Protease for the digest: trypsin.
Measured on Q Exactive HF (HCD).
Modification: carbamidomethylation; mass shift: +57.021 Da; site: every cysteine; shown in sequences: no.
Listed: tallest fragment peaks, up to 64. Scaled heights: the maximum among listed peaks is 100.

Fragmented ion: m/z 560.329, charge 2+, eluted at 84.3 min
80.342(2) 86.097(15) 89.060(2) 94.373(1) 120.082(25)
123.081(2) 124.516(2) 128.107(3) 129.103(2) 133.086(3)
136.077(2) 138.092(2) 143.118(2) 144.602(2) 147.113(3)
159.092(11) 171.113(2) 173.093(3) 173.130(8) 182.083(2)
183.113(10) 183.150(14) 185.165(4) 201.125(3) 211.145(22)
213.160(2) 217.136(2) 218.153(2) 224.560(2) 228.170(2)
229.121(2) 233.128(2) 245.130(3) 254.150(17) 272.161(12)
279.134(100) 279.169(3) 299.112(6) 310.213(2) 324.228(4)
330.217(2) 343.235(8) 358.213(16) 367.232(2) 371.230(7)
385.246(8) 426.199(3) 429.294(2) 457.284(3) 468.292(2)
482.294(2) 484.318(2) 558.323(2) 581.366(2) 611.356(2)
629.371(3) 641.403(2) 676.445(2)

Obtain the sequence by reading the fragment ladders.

A neutral mass of 1118.643 Da follows from the precursor at m/z 560.329 with charge 2+.

Starting from water plus a proton (19.018), the y series reads from the C-terminus:
y1 182.083: +163.065 = Y
y2 279.134: +97.051 = P
y3 426.199: +147.065 = F
Remainder from the last y ion to MH+: 693.45 = a gap, left open

With a proton (1.007) as the starting point, the b ladder from the N-terminus reads:
b2 201.125: +200.118 = a gap, perhaps L/I + S, or T + V
b3 272.161: +71.036 = A
b4 371.230: +99.069 = V
b5 484.318: +113.088 = L/I
b6 581.366: +97.048 = P

The complement of y 426.199 lies 113.09 from b 581.366: L/I

Reading, N- to C-terminus: [gap 200.118]AVLPLFPY (unresolved stretches are given as masses). Mass does not tell L from I, so L stands for either.

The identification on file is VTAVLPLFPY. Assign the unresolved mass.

The gap of 200.118 is VT, calculated 200.116.
Total: 1118.638 Da calculated, 1118.643 Da from the precursor.

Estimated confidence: very strong
Explained peaks:
y2	279.134
imm F	120.082
int(LP)	211.145
b3-H2O	254.150
int(PLF)	358.213
imm L/I	86.097
int(LP-CO)	183.150
b3	272.161
b2-H2O	183.113
int(TAVL)	385.246
a2	173.130
a4	343.235
b4	371.230
int(LPL)	324.228
int(VL-CO)	185.165
y3	426.199
int(TA)	173.093
b2	201.125
int(FP)	245.130
imm Y	136.077
int(VL)	213.160
b6	581.366
int(AV)	171.113
int(VLP)	310.213
int(AV-CO)	143.118
int(FP-CO)	217.136
b7-H2O	676.445
y1	182.083
b5	484.318